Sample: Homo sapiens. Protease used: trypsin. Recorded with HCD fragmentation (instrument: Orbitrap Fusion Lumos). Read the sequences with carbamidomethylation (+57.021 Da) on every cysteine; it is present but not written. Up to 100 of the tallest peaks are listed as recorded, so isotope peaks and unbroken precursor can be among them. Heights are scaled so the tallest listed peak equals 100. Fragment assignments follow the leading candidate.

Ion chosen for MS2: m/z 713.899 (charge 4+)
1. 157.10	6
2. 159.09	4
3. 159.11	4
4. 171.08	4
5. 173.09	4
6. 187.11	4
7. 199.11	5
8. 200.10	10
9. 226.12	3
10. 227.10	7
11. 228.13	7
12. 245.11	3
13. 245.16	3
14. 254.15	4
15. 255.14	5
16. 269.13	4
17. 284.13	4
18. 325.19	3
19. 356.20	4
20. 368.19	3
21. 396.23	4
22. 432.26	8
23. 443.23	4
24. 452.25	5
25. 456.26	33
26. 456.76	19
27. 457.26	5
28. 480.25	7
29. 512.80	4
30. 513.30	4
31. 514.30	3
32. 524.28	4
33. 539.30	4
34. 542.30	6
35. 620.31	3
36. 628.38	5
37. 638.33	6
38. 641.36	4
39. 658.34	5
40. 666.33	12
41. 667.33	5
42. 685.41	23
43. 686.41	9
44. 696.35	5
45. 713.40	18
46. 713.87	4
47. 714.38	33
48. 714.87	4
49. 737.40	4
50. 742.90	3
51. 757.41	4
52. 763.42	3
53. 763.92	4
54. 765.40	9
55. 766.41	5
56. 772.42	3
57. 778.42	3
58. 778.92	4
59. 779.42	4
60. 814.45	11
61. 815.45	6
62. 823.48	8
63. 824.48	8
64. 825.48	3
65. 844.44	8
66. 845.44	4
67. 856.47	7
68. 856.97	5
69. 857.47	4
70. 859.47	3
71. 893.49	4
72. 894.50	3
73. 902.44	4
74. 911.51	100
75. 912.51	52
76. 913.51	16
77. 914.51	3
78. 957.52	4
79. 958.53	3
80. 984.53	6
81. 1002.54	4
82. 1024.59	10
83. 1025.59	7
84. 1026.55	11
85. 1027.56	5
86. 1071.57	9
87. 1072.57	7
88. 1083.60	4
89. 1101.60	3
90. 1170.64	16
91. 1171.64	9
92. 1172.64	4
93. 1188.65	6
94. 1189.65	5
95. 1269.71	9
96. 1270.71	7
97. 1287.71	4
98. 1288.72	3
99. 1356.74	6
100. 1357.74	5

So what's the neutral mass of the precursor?
2851.567 Da [(m/z − 1.00728) × 4].

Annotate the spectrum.
432.26 (y3 +WVK); 628.38 (y5 +PV); 685.41 (y6 +G); 814.45 (y7 +E); 911.51 (y8 +P); 456.26 (y8++); 1024.59 (y9 +L); 512.80 (y9++); 157.10 (b2 +GV); 228.13 (b3 +A); 356.20 (b4 +Q); 443.23 (b5 +S); 542.30 (b6 +V); 641.36 (b7 +V); 772.42 (b16++); 514.30 (y4-NH3); 893.49 (y8-H2O); 984.53 (y19-NH3++); 524.28 (b6-H2O); 737.40 (b8-H2O); 763.42 (b16-H2O++); 763.92 (b16-NH3++); 856.47 (b18-H2O++); 159.11 (int. SV-CO); 187.11 (int. SV); 199.11 (int. PT); 200.10 (int. AQ); 227.10 (int. PE); 254.15 (int. GPV); 284.13 (int. PEG); 480.25 (int. PEGPV); 666.33 (int. PEGPVW); 159.09 (immonium W); 456.76 (y8++ M+1); 457.26 (y8++ M+2); 513.30 (y9++ M+1); 667.33 (int. PEGPVW M+1); 686.41 (y6 M+1); 815.45 (y7 M+1); 856.97 (b18-H2O++ M+1); 857.47 (b18-H2O++ M+2); 894.50 (y8-H2O M+1); 912.51 (y8 M+1); 913.51 (y8 M+2); 914.51 (y8 M+3); 1025.59 (y9 M+1)

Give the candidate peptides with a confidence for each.
GVAQSVVNLSVHGPPTVSVLPEGPVWVK (prob. 99%)

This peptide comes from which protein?
Basement membrane-specific heparan sulfate proteoglycan core protein (HSPG2, P98160), residues 3098 to 3125.

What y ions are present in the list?
y3, y5, y6, y7, y8 and y9.

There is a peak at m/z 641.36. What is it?
What appears at m/z 641.36 is b7, namely the first 7 residues (GVAQSVV), charge 1+.

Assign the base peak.
The peak at m/z 911.51 is y8: the last 8 residues (PEGPVWVK), charge 1+.